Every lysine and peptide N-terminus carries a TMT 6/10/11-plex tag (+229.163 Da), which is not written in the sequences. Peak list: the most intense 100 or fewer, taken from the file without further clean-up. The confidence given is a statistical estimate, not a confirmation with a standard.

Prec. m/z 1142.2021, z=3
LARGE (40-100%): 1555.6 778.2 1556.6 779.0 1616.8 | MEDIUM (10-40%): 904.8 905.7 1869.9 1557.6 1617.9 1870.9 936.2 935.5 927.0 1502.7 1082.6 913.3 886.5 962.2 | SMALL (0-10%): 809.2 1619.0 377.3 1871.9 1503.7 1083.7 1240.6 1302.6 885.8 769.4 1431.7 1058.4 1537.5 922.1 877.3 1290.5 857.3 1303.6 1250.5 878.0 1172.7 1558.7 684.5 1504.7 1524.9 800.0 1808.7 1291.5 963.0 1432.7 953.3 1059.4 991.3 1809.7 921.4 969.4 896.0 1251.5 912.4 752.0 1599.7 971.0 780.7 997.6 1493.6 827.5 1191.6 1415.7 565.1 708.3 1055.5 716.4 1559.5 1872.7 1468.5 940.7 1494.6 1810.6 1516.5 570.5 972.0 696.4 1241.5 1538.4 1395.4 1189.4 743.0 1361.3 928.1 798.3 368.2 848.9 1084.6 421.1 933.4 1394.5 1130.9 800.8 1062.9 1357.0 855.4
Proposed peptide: FPPLGGGGGIGYEANPGVPPATMSGSMMGSDMR (firm, 99%)
PTMs: only the fixed ones | Chemical formula: C144[13C]4H231N38[15N]O46S4 | Theoretical neutral mass: 3423.5923 Da | Bond coverage: 15 of 32 | From protein: Splicing factor, proline- and glutamine-rich (SFPQ, P23246) | Position in protein: 631-663 | Species: Homo sapiens | Residues whose order the peaks leave open: P2-L4, G11-Y12, G17-V18, P19-A21, S24-M28, G29-R33
Fragment ions: 377.3 is b1, 565.1 is y5, 684.5 is b4, 778.2 is y15++, 809.2 is y7-H2O, 857.3 is b16++, 904.8 is y18++, 912.4 is b8, 935.5 is b18++, 962.2 is y19++, 969.4 is b9, 997.6 is y20++, 1058.4 is y10, 1059.4 is y10 isotope, 1082.6 is b10, 1083.7 is b10 isotope, 1189.4 is y11, 1290.5 is y12, 1291.5 is y12 isotope, 1302.6 is b12, 1303.6 is b12 isotope, 1431.7 is b13, 1432.7 is b13 isotope, 1493.6 is b30-H2O++, 1502.7 is b14 or b30++, 1524.9 is y32++, 1537.5 is y15-H2O, 1538.4 is y15-H2O isotope, 1555.6 is y15, 1556.6 is y15 isotope, 1599.7 is b15-NH3, 1616.8 is b15, 1617.9 is b15 isotope, 1808.7 is y18, 1809.7 is y18 isotope, 1869.9 is b18, 1870.9 is b18 isotope

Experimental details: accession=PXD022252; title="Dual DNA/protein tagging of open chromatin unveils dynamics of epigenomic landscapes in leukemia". Biological source: Homo sapiens. Recorded for this sample: material: nuclear lysate; extract: streptavidin enrichment of biotin-tagged chromatin proteins. Digestion protease: trypsin. The instrument was LTQ Orbitrap, and the fragmentation method was CID. The fragment scans are low resolution (about ±0.5 m/z).